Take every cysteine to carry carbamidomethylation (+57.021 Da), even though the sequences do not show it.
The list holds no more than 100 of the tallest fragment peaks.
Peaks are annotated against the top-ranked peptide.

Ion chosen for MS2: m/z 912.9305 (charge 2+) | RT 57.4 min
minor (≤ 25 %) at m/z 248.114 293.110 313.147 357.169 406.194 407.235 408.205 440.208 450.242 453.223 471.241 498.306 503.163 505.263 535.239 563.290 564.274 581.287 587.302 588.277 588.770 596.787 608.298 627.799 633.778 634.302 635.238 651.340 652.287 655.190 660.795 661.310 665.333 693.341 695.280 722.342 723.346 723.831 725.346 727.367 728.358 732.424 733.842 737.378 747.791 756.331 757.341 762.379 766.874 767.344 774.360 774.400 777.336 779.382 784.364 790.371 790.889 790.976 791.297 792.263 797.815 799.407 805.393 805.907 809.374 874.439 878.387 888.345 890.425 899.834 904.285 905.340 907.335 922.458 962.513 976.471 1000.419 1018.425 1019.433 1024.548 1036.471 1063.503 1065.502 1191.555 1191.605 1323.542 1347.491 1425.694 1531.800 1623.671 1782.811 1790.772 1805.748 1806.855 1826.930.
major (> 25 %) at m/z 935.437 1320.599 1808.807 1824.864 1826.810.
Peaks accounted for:
y8	935.437
y11	1320.599
y9	1063.503
b6	762.379
b3	406.194
b7	890.425
b5	634.302
b4	505.263
y10	1191.555
y13^2	766.874
y6	767.344
y3	453.223
y4	581.287
internal-EIVE	471.241
y11^2	660.795
b2	293.110
y11-NH3^2	652.287
First choice: YEIVEQQPAGEQMFR
Confidence: 99%
Could also be: none found
Mods: none | Monoisotopic mass: 1823.8512 Da | Precursor error: -2.6 ppm | Intensity explained: 30% | Bond coverage: 9 of 14 | Observed mass: 1823.846 Da | Order taken from the database: Y1-E2, P8-A9, G10-E11, M13-R15

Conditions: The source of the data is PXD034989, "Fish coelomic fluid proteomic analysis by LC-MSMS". Digested with trypsin. Note that the instrument was timsTOF Pro.